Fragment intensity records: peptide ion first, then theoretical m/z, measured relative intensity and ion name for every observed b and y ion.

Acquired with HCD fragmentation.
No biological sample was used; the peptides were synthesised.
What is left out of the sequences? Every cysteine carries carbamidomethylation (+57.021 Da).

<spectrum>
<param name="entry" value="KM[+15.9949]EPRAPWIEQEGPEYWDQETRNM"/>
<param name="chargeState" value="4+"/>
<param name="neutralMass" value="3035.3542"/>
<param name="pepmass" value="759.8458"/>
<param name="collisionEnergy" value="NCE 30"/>
<moz>150.058 264.101 420.202 447.193 506.755 521.250 540.232 563.297 598.954 621.764 627.819 650.293 691.848 756.369 778.351 784.880 893.378 897.928 963.108 979.459 1079.458 1130.012 1242.521 1254.630</moz>
<ab>15 11 15 7 6 53 8 15 5 4 17 44 32 31 51 76 89 100 6 63 30 8 16 8</ab>
<label>"y1" "y2" "y3" "y7^2+" "b8^2+" "y4" "y8^2+" "b9^2+" "b15^3+" "y9^2+" "b10^2+" "y5" "b11^2+" "b12^2+" "y6" "b13^2+" "y7" "b15^2+" "b23^3+" "b16^2+" "y8" "b18^2+" "y9" "b10"</label>
</spectrum>

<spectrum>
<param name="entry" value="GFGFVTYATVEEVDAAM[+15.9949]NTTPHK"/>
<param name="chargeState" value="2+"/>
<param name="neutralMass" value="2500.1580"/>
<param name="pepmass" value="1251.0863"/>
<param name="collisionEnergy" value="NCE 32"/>
<moz>205.097 262.119 284.172 381.224 409.187 482.272 508.255 583.320 609.303 697.363 843.404 844.398 915.435 986.472 1101.499 1200.568 1329.610 1458.653 1658.769 1729.806 1892.870 1993.917</moz>
<ab>28 69 28 89 49 35 27 23 21 36 19 27 33 43 42 39 42 100 47 40 17 18</ab>
<label>"b2" "b3" "y2" "y3" "b4" "y4" "b5" "y5" "b6" "y6" "b8" "y7" "y8" "y9" "y10" "y11" "y12" "y13" "y15" "y16" "y17" "y18"</label>
</spectrum>

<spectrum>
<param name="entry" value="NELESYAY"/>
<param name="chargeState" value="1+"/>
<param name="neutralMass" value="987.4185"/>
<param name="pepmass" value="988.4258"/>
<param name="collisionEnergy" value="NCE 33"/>
<moz>182.081 244.093 253.118 357.177 416.182 486.219 503.214 573.251 736.315 807.352</moz>
<ab>4 100 12 72 2 18 2 8 2 2</ab>
<label>"y1" "b2" "y2" "b3" "y3" "b4" "y4" "b5" "b6" "b7"</label>
</spectrum>

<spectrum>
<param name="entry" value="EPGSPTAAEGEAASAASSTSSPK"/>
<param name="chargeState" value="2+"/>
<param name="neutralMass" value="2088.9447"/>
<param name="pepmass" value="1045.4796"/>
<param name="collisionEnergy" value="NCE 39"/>
<moz>147.113 227.103 244.166 284.124 331.198 371.156 418.230 519.277 606.309 693.341 711.331 764.378 835.416 897.395 922.448 993.485 1026.438 1064.522 1193.564 1250.586 1379.629 1450.666 1521.703 1719.803</moz>
<ab>20 7 100 5 39 8 24 23 33 57 5 35 24 4 40 29 3 30 7 35 19 17 8 5</ab>
<label>"y1" "b2" "y2" "b3" "y3" "b4" "y4" "y5" "y6" "y7" "b8" "y8" "y9" "b10" "y10" "y11" "b11" "y12" "y13" "y14" "y15" "y16" "y17" "y19"</label>
</spectrum>

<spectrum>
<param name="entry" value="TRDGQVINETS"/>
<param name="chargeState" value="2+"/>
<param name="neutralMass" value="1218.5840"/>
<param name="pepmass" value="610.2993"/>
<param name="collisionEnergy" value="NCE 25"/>
<moz>106.050 207.098 258.156 329.169 336.140 373.183 385.711 430.204 442.733 450.183 507.254 557.778 558.263 563.267 657.331 662.336 770.416 884.458 1013.501 1114.549</moz>
<ab>4 34 4 4 6 1 7 1 13 14 55 38 28 7 53 2 100 33 52 2</ab>
<label>"y1" "y2" "b2" "b6^2+" "y3" "b3" "b7^2+" "b4" "b8^2+" "y4" "b9^2+" "b10^2+" "b5" "y5" "b6" "y6" "b7" "b8" "b9" "b10"</label>
</spectrum>

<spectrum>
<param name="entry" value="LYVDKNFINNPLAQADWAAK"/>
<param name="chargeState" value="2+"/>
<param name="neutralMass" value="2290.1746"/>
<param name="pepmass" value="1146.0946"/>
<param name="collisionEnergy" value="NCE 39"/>
<moz>147.113 218.150 277.155 289.187 376.223 475.266 491.250 590.293 611.317 619.345 661.330 733.388 789.389 860.426 880.456 973.510 993.540 1070.563 1107.583 1184.606 1221.626 1298.649 1411.733</moz>
<ab>26 48 100 42 12 49 11 23 3 8 37 23 16 24 18 4 6 43 5 4 6 9 5</ab>
<label>"y1" "y2" "b2" "y3" "b3" "y4" "b4" "y5" "b10^2+" "b5" "y6" "b6" "y7" "y8" "b7" "y9" "b8" "y10" "b9" "y11" "b10" "y12" "y13"</label>
</spectrum>

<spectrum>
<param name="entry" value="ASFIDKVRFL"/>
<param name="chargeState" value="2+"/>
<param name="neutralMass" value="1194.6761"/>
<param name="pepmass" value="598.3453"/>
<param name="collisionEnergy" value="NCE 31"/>
<moz>132.102 159.076 279.170 306.145 331.721 389.235 419.229 435.271 445.777 459.264 519.311 532.798 534.256 534.340 562.827 662.435 761.419 777.462 890.546 917.520 1037.614 1124.646</moz>
<ab>4 10 4 25 4 9 6 18 27 17 59 10 4 29 41 43 5 100 45 3 13 2</ab>
<label>"y1" "b2" "y2" "b3" "y5^2+" "y6^2+" "b4" "y3" "y7^2+" "b8^2+" "y8^2+" "b9^2+" "b5" "y4" "y9^2+" "y5" "b7" "y6" "y7" "b8" "y8" "y9"</label>
</spectrum>

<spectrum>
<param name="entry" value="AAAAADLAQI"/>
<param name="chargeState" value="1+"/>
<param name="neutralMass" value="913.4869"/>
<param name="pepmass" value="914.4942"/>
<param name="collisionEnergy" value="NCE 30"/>
<moz>143.081 214.119 260.160 285.156 331.198 356.193 444.282 471.220 559.309 584.304 655.341 783.400</moz>
<ab>12 42 15 64 7 32 3 82 1 100 32 6</ab>
<label>"b2" "b3" "y2" "b4" "y3" "b5" "y4" "b6" "y5" "b7" "b8" "b9"</label>
</spectrum>

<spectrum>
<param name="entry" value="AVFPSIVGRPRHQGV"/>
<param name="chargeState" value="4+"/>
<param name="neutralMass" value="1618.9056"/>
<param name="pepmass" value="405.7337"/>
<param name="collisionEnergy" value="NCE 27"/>
<moz>171.113 318.181 402.567 434.918 440.225 453.754 483.941 503.289 559.831 603.347 651.873 693.379</moz>
<ab>13 1 2 95 1 9 10 23 25 100 60 2</ab>
<label>"b2" "b3" "y11^3+" "y12^3+" "y4" "y8^2+" "y13^3+" "y9^2+" "y10^2+" "y11^2+" "y12^2+" "y6"</label>
</spectrum>

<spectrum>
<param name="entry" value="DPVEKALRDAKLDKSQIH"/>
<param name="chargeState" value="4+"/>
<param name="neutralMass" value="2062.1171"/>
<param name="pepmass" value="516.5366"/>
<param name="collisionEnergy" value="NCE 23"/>
<moz>156.077 213.087 306.677 312.155 441.198 446.258 484.251 484.600 498.951 512.775 520.298 527.298 541.649 584.664 612.346 617.686 636.690 650.037</moz>
<ab>42 8 8 8 4 4 8 25 8 100 12 21 25 62 12 67 50 4</ab>
<label>"y1" "b2" "y5^2+" "b3" "b4" "b12^3+" "y4" "b13^3+" "y13^3+" "b9^2+" "y9^2+" "b14^3+" "y14^3+" "y15^3+" "y5" "y16^3+" "b17^3+" "y17^3+"</label>
</spectrum>